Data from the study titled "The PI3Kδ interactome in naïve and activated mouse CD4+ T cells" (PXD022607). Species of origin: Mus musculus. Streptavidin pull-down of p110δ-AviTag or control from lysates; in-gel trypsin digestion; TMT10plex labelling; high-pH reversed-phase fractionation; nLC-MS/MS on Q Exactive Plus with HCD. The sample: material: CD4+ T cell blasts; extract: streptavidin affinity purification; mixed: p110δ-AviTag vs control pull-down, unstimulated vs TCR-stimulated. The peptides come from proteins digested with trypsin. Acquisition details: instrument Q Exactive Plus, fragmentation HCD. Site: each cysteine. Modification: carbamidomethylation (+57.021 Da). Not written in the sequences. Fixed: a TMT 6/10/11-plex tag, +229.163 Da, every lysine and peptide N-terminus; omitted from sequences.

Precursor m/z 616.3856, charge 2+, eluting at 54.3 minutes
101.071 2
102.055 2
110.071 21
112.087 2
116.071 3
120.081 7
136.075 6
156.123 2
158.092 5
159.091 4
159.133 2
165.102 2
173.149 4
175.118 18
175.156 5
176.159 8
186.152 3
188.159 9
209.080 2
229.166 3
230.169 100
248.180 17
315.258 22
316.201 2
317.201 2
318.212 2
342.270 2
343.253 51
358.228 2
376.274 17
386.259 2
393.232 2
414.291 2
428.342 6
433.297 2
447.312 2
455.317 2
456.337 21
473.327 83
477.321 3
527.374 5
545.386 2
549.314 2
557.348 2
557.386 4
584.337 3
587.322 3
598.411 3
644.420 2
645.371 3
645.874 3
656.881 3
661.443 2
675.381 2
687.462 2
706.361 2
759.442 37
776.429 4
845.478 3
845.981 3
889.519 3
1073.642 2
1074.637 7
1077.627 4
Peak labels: 230.169: cleaved tag | 315.258: a1 | 343.253: b1 | 376.274: y1 | 428.342: a2 | 455.317: y2-H2O | 456.337: b2 | 473.327: y2 | 557.386: b3 | 644.420: b4 | 675.381: y4 | 759.442: b5 | 776.429: y5 | 889.519: y6
Suggested sequence: LLTSDPK
Match confidence: confident, 99%
Mods: only the fixed ones
Chemical formula: C50[13C]8H100N10[15N]2O16
Matched intensity: 64%
Bond coverage: 6 of 6
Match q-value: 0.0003
Organism: Mus musculus
Neutral mass: 1230.757 Da
Stretches of unproven order: none